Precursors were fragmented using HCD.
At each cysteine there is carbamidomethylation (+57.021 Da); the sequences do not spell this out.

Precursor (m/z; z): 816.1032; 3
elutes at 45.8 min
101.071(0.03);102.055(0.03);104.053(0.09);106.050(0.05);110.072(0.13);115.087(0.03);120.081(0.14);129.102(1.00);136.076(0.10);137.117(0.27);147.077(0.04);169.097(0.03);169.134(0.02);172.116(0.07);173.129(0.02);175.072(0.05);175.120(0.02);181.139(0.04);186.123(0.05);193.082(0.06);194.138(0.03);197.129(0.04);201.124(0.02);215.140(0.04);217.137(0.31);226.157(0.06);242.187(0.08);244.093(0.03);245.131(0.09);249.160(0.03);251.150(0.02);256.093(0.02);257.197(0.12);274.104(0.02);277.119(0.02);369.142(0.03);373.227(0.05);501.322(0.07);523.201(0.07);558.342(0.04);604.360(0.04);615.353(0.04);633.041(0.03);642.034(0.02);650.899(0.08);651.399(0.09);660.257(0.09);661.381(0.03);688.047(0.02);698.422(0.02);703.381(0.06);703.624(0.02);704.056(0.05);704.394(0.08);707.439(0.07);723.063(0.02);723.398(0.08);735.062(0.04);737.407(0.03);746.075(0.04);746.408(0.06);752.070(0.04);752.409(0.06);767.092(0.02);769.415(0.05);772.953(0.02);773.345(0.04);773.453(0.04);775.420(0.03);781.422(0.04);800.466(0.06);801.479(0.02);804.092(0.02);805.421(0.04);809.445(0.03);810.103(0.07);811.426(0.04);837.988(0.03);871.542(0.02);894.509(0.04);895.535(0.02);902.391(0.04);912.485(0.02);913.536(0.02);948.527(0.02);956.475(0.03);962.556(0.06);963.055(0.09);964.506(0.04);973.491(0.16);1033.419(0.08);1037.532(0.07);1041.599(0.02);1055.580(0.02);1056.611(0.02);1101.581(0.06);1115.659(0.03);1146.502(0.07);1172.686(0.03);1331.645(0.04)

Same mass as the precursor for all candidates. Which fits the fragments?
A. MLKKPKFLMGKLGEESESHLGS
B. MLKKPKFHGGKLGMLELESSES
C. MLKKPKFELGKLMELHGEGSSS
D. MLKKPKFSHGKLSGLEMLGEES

The peptide is MLKKPKFELGKLMELHGEGSSS (C). Count the b and y ions that match: 8 for A, 7 for B, 23 for C and 8 for D.

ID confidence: 0.99
Peak identities: 217.137 a(2)+, 973.491 y(18)++, 120.081 immonium F, 110.072 immonium H, 245.131 b(2)+, 963.055 b(16)++ 13C, 104.053 immonium M, 660.257 y(7)+, 651.399 b(11)++ 13C, 1033.419 y(10)+, 650.899 b(11)++, 1146.502 y(11)+, 501.322 b(4)+, 810.103 p-H2O+++, 707.439 b(12)++, 1037.532 y(19)++, 523.201 y(6)+, 962.556 b(16)++, 193.082 y(2)+, 1101.581 y(20)++, 373.227 b(3)+, 175.072 y(2)-H2O+, 106.050 y(1)+, 773.345 y(8)+, 615.353 internal PKFEL, 558.342 b(9)++, 902.391 y(9)+, 1331.645 y(13)+, 102.055 immonium E, 244.093 internal GEG, 1172.686 b(10)+, 1115.659 b(9)+, 698.422 b(12)-H2O++, 772.953 b(13)++, 1055.580 b(18)++, 256.093 internal EGS-H2O, 274.104 internal EGS